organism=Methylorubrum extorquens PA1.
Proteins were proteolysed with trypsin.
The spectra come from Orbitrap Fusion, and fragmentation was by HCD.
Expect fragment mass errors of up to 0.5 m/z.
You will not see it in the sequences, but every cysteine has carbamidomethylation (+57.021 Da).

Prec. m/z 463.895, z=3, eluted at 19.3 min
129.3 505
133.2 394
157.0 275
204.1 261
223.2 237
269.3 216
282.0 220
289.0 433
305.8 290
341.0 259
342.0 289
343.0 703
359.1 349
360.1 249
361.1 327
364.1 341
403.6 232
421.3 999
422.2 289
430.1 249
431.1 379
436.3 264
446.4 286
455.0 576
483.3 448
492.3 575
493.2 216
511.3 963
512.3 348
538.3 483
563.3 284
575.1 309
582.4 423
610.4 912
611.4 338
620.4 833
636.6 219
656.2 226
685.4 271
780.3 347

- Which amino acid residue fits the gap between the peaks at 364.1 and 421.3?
  They sit 57.2 apart, and that matches glycine (G) (residue mass 57.0).

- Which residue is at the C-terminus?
  K (lysine).

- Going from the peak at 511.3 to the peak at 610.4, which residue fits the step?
  A gap of 99.1 fits valine (V), residue mass 99.1.

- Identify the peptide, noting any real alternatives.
  GRPSLVCGAAGCGK
Match confidence: 99%

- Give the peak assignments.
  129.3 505 ?
133.2 394 ?
157.0 275 ?
204.1 261 y(2)
223.2 237 ?
269.3 216 ?
282.0 220 ?
289.0 433 ?
305.8 290 b(6)^2
341.0 259 ?
342.0 289 ?
343.0 703 ?
359.1 349 ?
360.1 249 ?
361.1 327 ?
364.1 341 y(3)
403.6 232 ?
421.3 999 y(4)
422.2 289 y(4) 13C
430.1 249 ?
431.1 379 ?
436.3 264 ?
446.4 286 ?
455.0 576 ?
483.3 448 ?
492.3 575 y(5)
493.2 216 y(5) 13C
511.3 963 b(5)
512.3 348 b(5) 13C
538.3 483 ?
563.3 284 y(6)
575.1 309 ?
582.4 423 ?
610.4 912 b(6)
611.4 338 b(6) 13C
620.4 833 y(7)
636.6 219 ?
656.2 226 ?
685.4 271 ?
780.3 347 y(8)

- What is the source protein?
  non-specific serine/threonine protein kinase (TK0001_1349, A0A2N9AKQ6), residues 48 to 61 (shared; other genes: 1).

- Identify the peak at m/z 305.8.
  The peak at m/z 305.8 is the ion b(6)^2, which here means the first 6 residues (GRPSLV), charge 2+.

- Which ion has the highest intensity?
  The peak at m/z 421.3 comes from y(4), that is, the last 4 residues (GCGK), charge 1+.

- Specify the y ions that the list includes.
  y2, y3, y4, y5, y6, y7 and y8.